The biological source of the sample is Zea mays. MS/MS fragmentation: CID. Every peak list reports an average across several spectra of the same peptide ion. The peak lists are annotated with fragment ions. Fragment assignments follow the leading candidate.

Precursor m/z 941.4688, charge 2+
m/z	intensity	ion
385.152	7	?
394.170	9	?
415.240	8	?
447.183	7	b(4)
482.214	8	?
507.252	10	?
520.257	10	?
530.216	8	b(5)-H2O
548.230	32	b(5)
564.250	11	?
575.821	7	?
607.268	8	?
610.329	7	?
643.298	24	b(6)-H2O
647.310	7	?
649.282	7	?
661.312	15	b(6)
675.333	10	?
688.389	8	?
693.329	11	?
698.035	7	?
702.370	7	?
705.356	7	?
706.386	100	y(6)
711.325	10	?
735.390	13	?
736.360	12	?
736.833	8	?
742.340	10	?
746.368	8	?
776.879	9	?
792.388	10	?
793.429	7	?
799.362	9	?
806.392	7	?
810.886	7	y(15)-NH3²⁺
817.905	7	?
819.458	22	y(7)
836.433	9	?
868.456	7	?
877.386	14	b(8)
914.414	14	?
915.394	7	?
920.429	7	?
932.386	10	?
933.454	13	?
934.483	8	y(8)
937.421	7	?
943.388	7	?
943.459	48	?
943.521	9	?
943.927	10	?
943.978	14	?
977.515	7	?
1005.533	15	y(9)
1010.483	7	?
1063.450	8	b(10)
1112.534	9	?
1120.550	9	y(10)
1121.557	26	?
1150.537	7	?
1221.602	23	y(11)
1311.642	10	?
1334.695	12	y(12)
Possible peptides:
  MLSDTITDADLPPFFAK [0.99]
Calculated monoisotopic mass: 1880.9230 Da
Bonds covered: 8 of 16
Residues whose order the peaks leave open: M1-D4, P12-K17